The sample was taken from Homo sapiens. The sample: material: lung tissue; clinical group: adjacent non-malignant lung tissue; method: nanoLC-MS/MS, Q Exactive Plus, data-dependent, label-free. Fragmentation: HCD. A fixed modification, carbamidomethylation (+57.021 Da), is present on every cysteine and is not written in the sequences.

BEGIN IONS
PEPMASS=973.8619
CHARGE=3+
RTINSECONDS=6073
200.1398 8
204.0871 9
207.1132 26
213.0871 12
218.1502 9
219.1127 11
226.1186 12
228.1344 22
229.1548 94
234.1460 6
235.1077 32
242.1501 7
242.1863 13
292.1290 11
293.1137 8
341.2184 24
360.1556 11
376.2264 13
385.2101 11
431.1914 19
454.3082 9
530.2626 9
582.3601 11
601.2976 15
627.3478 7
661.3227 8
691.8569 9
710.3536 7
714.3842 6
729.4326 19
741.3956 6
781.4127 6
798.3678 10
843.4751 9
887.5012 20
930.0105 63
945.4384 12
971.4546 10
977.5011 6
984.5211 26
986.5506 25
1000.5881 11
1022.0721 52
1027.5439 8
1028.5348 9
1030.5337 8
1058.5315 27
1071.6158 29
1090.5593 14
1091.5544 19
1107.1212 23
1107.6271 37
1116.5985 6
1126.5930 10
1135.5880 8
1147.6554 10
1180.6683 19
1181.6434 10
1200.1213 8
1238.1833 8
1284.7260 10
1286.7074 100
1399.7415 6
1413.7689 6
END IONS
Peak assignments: y10 at 1116.5985, y16++ at 930.0105, y17++ at 986.5506, y18++ at 1022.0721, y19++ at 1071.6158, y20++ at 1107.1212, y21++ at 1180.6683, y22++ at 1238.1833, y23++ at 1286.7074, b2 at 235.1077, y6-NH3 at 714.3842, b22-NH3++ at 1200.1213, a2 at 207.1132, int AVA at 242.1501, int QVI at 341.2184, int PDF at 360.1556, int PDFA at 431.1914, int PDFAV at 530.2626, int PDFAVA at 601.2976, y20++ M+1 at 1107.6271
Assignment: SFIPDFAVAIPTFRQLGTVQQVISER (fairly confident)
Mods: none | Chemical formula: C134H211N35O38 | Monoisotopic mass: 2918.5654 Da | Matched intensity: 48% | Backbone bonds with an ion: 10 of 25 | Protein match: Collagen alpha-3(VI) chain (COL6A3, P12111) | Position in protein: 1179-1204 | Taxon: Homo sapiens | Neutral mass: 2918.564 Da | Order taken from the database: S1-F2, P11-L16, G17-R26